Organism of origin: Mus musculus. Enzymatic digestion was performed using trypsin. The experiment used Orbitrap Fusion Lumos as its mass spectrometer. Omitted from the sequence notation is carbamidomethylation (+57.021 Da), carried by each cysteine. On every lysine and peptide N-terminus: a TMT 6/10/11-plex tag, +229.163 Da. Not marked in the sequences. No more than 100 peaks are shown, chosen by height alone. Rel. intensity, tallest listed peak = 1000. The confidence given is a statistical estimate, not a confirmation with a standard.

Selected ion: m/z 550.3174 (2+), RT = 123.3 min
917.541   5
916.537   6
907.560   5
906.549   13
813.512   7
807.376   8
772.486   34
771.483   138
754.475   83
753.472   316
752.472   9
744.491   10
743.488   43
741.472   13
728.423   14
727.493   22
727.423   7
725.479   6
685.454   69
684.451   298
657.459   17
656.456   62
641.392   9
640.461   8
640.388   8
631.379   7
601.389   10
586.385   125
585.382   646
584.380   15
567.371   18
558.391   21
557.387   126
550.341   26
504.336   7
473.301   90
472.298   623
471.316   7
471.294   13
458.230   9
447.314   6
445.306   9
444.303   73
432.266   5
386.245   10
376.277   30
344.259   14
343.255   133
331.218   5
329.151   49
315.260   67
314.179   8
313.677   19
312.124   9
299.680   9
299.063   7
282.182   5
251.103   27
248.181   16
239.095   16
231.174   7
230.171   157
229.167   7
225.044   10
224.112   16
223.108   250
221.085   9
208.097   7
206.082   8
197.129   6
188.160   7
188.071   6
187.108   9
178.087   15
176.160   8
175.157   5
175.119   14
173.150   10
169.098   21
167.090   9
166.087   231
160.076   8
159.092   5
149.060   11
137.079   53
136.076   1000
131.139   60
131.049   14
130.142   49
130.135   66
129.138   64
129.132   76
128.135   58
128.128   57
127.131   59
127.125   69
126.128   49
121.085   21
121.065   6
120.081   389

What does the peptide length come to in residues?
Length: 7 residues.

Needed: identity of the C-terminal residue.
Phenylalanine [F].

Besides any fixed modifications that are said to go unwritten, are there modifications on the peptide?
No, none to report.

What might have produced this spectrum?
LELVSYF [confident, 98%]

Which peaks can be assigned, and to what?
{"136.076": "imm(Y)", "585.382": "b3+", "472.298": "b2+", "120.081": "imm(F)", "753.472": "b5-H2O+", "684.451": "b4+", "223.108": "SY-CO internal", "166.087": "y1+", "230.171": "intact tag", "771.483": "b5+", "343.255": "b1+", "557.387": "a3+", "586.385": "b3+ iso1", "473.301": "b2+ iso1", "754.475": "b5-H2O+ iso1", "129.132": "tag reporter", "444.303": "a2+", "127.125": "tag reporter", "685.454": "b4+ iso1", "315.260": "a1+", "130.135": "tag reporter", "129.138": "tag reporter", "656.456": "a4+", "131.139": "tag reporter", "127.131": "tag reporter", "128.135": "tag reporter", "128.128": "tag reporter", "137.079": "imm(Y) iso1", "329.151": "y2+", "126.128": "tag reporter", "130.142": "tag reporter", "743.488": "a5+", "772.486": "b5+ iso1", "251.103": "SY internal", "558.391": "a3+ iso1", "121.085": "imm(F) iso1", "169.098": "VS-H2O internal", "567.371": "b3-H2O+", "657.459": "a4+ iso1", "224.112": "SY-CO internal iso1", "344.259": "b1+ iso1", "744.491": "a5+ iso1", "187.108": "VS internal", "445.306": "a2+ iso1", "167.090": "y1+ iso1", "231.174": "intact tag iso1", "916.537": "b6-H2O+", "917.541": "b6-H2O+ iso1"}